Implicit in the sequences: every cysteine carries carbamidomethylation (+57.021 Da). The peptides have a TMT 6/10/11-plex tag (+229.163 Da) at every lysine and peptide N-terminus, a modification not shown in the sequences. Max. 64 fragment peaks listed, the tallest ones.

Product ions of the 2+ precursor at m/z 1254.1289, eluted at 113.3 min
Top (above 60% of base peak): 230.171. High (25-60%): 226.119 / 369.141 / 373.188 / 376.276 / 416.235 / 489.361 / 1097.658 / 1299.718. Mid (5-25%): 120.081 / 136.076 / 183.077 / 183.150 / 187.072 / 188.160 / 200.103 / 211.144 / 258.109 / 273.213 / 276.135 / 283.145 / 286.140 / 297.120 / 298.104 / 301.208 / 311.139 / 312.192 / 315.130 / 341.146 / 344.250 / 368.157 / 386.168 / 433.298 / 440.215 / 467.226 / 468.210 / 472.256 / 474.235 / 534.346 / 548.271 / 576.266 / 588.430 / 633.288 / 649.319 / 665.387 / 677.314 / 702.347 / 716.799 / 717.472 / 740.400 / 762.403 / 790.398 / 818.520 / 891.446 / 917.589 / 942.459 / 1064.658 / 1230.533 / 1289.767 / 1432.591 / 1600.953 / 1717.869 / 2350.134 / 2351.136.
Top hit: ADCTITMADSDLLALMTGK with a sodium ion in place of a proton (+21.982 Da) (unlocalised) 90%
Observed mass: 2506.243 Da
Labelled peaks: intact tag at 230.171, a_1 at 273.213, b_1 at 301.208, y_1 at 376.276, b_2 at 416.235, y_2 at 433.298, y_3 at 534.346, a_3 at 548.271, b_3 at 576.266, a_4 at 649.319, y_4 at 665.387, b_4 at 677.314, a_5 at 762.403, b_5 at 790.398, b_6 at 891.446, y_10 at 1299.718, b_11 at 1432.591, y_14 at 1717.869

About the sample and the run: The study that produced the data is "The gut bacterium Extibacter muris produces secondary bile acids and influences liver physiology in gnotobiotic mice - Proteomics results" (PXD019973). The sample analysed here came from Mus musculus. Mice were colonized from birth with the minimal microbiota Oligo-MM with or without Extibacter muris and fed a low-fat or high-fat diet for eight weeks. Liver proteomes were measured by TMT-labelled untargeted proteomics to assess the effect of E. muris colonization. Protease for the digest: trypsin. Source instrument: Q Exactive HF.